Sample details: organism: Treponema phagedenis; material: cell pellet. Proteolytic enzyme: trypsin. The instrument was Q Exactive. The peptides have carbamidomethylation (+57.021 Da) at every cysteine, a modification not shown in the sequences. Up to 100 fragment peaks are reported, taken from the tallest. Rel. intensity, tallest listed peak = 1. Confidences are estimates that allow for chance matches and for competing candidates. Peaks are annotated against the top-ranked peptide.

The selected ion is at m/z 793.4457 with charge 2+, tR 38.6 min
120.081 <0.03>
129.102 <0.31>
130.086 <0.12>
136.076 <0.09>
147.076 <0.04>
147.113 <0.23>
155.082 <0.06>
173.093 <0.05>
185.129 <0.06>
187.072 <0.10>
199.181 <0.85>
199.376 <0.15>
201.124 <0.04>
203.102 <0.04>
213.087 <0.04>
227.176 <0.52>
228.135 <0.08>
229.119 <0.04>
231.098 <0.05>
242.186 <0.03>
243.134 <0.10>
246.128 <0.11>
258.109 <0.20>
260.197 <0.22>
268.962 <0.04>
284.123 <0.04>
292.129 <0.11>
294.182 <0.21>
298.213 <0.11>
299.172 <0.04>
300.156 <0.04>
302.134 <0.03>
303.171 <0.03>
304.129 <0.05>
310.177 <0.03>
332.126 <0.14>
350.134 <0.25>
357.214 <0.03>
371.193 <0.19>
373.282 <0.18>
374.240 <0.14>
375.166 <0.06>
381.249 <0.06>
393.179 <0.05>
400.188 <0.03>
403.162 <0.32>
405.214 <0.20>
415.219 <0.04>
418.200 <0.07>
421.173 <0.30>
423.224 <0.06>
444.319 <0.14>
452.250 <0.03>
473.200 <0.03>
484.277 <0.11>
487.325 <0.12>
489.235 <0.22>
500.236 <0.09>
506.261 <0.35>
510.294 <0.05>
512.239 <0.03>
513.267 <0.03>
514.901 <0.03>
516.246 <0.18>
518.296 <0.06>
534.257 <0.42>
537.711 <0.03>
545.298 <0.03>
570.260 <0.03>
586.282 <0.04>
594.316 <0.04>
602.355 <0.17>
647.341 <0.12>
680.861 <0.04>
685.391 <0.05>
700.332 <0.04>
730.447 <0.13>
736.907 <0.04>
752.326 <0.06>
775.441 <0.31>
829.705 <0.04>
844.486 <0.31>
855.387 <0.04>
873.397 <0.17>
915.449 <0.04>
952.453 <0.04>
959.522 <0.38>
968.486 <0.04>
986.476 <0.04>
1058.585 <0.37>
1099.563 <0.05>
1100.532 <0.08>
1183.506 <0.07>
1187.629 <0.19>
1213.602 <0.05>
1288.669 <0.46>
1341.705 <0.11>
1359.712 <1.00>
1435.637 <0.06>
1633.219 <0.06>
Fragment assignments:
129.10 → y1-H2O
130.09 → y1-NH3
147.11 → y1
155.08 → internal AT-H2O
173.09 → internal AT
185.13 → internal IA
199.18 → a2
201.12 → internal EV-CO
203.10 → internal TE-CO
213.09 → internal TE-H2O
227.18 → b2
228.14 → internal IN
229.12 → internal EV
231.10 → internal TE
242.19 → y2-H2O
260.20 → y2
284.12 → internal ATE-H2O
298.21 → b3
302.13 → internal ATE
357.21 → y3-NH3
374.24 → y3
381.25 → b4-H2O
415.22 → internal IATE
473.20 → internal DNKD
487.33 → y4
510.29 → b5-H2O
594.32 → y10++
602.36 → y5
730.45 → y6
736.91 → y13++
844.49 → y7
959.52 → y8
1058.59 → y9
1099.56 → b10
1187.63 → y10
1288.67 → y11
1341.71 → y12-H2O
1359.71 → y12
Shortlist:
  IIATEVDNKDINLK [confident, 99%]
Formula: C69H120N18O24
Mass error: +2.9 ppm
Matched intensity: 51%
Cleavages seen: 13 of 13
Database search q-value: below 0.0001
Order taken from the database: none